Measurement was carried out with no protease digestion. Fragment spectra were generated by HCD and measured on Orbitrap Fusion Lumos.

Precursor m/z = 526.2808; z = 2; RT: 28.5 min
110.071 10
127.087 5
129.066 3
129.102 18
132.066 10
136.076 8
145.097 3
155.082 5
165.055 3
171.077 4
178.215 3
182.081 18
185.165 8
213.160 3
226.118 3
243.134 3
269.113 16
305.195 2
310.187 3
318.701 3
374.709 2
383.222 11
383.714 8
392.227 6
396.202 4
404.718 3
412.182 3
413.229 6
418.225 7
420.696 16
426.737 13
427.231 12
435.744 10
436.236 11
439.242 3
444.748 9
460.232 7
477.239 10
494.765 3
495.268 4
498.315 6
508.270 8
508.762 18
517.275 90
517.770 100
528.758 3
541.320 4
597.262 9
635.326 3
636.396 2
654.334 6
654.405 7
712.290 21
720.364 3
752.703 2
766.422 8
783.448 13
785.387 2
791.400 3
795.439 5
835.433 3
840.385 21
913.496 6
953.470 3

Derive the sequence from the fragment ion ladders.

For the precursor at m/z 526.2808 in charge state 2+, the neutral mass is 1050.547 Da.

y ions in order from the C-terminus, measured from water plus a proton (19.018):
y1 182.081: +163.063 = Y
y2 269.113: +87.032 = S
y ion 795.439: +526.326 = a gap (residues unknown)
Subtracting the last y ion from MH+: 256.12 = perhaps Q + Q

The b series goes from the N-terminus, and its starting value is a proton (1.007):
b ion 413.229: +412.222 = a gap (residues unknown)
b ion 541.320: +128.091 = K
b ion 654.405: +113.085 = L/I
b ion 783.448: +129.043 = E
What is left from the last b ion to MH+ less water: 250.10 = a gap, perhaps C + F, or S + Y

b 413.229 plus y 795.439 differs from the neutral mass plus two protons by 156.11 = R

Putting the steps together: (256.12 Da)RKLESY. This is not a full sequence. L = Leu or Ile.

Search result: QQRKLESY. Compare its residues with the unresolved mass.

The gap of 256.12 is QQ, calculated 256.117.
The peptide's calculated mass is 1050.546 Da.

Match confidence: secure
Assignments: 136.076 imm Y, 182.081 y_1, 243.134 internal-LE, 269.113 y_2, 318.701 b_5-H2O^2, 383.222 b_6-H2O^2, 383.714 b_6-NH3^2, 392.227 b_6^2, 396.202 b_3-NH3, 413.229 b_3, 426.737 b_7-H2O^2, 427.231 b_7-NH3^2, 435.744 b_7^2, 517.275 parent-H2O^2, 517.770 parent-NH3^2, 541.320 b_4, 636.396 b_5-H2O, 654.405 b_5, 766.422 b_6-NH3, 783.448 b_6, 795.439 y_6